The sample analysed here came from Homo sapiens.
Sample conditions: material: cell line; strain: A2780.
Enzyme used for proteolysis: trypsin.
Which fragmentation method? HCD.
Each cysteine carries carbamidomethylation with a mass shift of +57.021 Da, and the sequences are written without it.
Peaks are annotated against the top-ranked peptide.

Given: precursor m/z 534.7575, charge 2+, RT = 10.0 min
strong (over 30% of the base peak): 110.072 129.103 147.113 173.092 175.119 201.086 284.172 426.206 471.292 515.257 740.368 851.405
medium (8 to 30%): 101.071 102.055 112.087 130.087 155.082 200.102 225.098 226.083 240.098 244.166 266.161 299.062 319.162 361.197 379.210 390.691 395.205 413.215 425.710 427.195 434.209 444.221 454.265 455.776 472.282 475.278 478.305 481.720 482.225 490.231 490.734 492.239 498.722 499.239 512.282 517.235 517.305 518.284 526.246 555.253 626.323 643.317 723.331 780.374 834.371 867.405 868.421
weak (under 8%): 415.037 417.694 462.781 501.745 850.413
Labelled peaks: 147.113 y1 | 284.172 y2 | 413.215 y3 | 512.282 y4 | 626.323 y5 | 740.368 y6 | 868.421 y7 | 499.239 y8^2 | 201.086 b2 | 129.103 y1-H2O | 130.087 y1-NH3 | 266.161 y2-H2O | 395.205 y3-H2O | 850.413 y7-H2O | 851.405 y7-NH3 | 425.710 y7-H2O^2 | 426.206 y7-NH3^2 | 490.231 y8-H2O^2 | 173.092 a2 | 526.246 prec-NH3^2 | 101.071 immonium Q | 102.055 immonium E | 110.072 immonium H
Top candidate: AQ(deam)QNNVEHK
Confidence: 0.99
Alternative assignments: nothing close
PTMs: deamidation on Q2; Chemical formula: C43H69N15O17; Mass error: +0.8 ppm; Share of listed intensity explained: 47%; Bond coverage: 8 of 8; Organism: Homo sapiens; Precursor neutral mass: 1067.500 Da; Order not fixed by the main ion series: none